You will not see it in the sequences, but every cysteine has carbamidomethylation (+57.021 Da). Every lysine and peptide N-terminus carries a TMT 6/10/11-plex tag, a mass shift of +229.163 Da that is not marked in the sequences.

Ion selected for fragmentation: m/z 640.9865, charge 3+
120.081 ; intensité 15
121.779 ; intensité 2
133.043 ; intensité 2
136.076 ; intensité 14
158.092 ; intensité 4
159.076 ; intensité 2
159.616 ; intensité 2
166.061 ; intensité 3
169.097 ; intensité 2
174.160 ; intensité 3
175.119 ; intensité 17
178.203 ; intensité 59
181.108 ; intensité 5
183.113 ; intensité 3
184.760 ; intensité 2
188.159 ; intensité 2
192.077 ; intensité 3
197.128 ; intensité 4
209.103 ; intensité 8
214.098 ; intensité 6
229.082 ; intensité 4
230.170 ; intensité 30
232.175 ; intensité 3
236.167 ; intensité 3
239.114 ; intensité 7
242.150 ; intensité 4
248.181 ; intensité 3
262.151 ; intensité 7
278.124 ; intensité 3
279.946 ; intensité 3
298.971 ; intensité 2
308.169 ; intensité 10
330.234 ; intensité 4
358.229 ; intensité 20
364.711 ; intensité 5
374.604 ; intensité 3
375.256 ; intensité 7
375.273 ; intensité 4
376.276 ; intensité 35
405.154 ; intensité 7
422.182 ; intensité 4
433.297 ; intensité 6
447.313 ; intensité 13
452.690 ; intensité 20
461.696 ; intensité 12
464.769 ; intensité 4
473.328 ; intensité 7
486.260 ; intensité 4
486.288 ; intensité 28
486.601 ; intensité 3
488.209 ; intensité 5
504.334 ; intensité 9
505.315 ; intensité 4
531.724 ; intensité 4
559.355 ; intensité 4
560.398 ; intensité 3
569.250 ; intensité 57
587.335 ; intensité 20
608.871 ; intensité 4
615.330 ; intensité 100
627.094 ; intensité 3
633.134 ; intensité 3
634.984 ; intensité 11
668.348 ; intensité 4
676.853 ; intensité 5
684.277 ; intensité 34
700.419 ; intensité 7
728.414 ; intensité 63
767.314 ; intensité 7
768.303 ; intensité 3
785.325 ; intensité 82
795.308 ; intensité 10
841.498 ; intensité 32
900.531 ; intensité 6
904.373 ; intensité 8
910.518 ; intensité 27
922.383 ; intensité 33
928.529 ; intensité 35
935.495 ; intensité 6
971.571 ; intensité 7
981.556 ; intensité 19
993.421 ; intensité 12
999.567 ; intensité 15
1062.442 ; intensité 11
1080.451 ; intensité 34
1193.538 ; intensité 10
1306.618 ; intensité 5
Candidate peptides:
- QQELLSAHTDFCSR	99%
PTMs: only the fixed ones | Chemical formula: C78[13C]4H130N23[15N]O27S | Calculated monoisotopic mass: 1919.9363 Da | Error: +0.7 ppm | Backbone bonds with an ion: 13 of 13 | Neutral mass: 1919.938 Da
Fragment annotation: 120.081 (immonium F), 133.043 (immonium C(cam)), 158.092 (y1-NH3), 159.076 (internal SA), 175.119 (y1), 181.108 (internal AH-CO), 209.103 (internal AH), 230.170 (cleaved tag), 239.114 (internal HT), 262.151 (y2), 330.234 (a1), 358.229 (b1), 405.154 (y3-NH3), 422.182 (y3), 452.690 (y7-H2O²⁺), 461.696 (y7²⁺), 486.288 (b2), 488.209 (y8-H2O²⁺), 531.724 (y9-H2O²⁺), 569.250 (y4), 587.335 (a3), 615.330 (b3), 634.984 (prec-H2O³⁺), 676.853 (b10²⁺), 684.277 (y5), 700.419 (a4), 728.414 (b4), 767.314 (y6-H2O), 768.303 (y6-NH3), 785.325 (y6), 841.498 (b5), 900.531 (a6), 904.373 (y7-H2O), 910.518 (b6-H2O), 922.383 (y7), 928.529 (b6), 971.571 (a7), 981.556 (b7-H2O), 993.421 (y8), 999.567 (b7), 1062.442 (y9-H2O), 1080.451 (y9), 1193.538 (y10), 1306.618 (y11)

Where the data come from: Biological source: Mus musculus. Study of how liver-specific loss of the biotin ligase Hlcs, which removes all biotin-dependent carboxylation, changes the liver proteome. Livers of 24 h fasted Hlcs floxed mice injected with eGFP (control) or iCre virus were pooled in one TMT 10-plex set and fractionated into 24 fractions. Sample conditions: run type: fraction series; material: liver; genotype: Hlcs floxed; time: 24 h fasted; tmt mix: eGFP-injected control and iCre-injected Hlcs liver knockout; fraction: 16. The protease used was trypsin. Instrument: Orbitrap Fusion Lumos; fragmentation: HCD.